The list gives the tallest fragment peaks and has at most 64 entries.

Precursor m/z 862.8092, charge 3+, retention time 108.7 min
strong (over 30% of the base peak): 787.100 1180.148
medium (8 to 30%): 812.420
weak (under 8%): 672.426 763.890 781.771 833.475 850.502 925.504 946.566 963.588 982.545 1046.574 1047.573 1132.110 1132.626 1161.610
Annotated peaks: 672.43 y6, 1047.57 y9 +PYD, 1161.61 y10 +N, 763.89 y13(2+) +HQ(deam)V, 812.42 y14(2+) +P, 925.50 y16(2+) +LL, 1046.57 y18(2+) +EI, 1180.15 y21(2+) +PGL, 787.10 y21(3+), 850.50 b8, 963.59 b9 +L, 833.48 b8-17, 946.57 b9-17
ID: NIPGLEILLPHQ(deam)VNPYDLLIADK (probable)
Elemental formula: C120H192N28O35 | Calculated monoisotopic mass: 2585.4105 Da | Precursor mass error: -1.8 ppm | Matched intensity: 98% | Bonds covered: 9 of 22 | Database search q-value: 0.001 | Neutral mass: 2585.406 Da | Residues whose order the peaks leave open: N1-I2, P3-L5, E6-I7, H11-V13, P15-D17, L18-K23

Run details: Sample conditions: organism: acid mine drainage microbial community; material: biofilm; time: time point 0; setting: laboratory bioreactor, 40 °C, aerobic. The peptides come from proteins digested with trypsin. MS2 spectra: CID, acquired on LTQ Orbitrap Velos.